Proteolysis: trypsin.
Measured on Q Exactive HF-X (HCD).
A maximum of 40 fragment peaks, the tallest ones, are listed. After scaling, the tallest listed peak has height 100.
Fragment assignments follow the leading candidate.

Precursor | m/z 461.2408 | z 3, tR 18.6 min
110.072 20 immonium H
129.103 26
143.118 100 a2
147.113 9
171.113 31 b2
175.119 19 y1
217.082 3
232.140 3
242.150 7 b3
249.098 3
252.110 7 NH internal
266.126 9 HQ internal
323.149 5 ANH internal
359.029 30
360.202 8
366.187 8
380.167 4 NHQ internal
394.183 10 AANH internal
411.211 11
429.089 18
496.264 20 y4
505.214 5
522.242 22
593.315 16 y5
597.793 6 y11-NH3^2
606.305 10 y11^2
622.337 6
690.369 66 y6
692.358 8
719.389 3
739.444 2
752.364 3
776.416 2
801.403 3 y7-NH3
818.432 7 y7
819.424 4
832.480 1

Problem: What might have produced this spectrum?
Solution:
* GLAANHQPPPSHR (confidence 99%)

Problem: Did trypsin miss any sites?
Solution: Zero missed sites.

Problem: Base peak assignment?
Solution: The ion a2 accounts for m/z 143.118: the first 2 residues (GL), charge 1+, minus CO.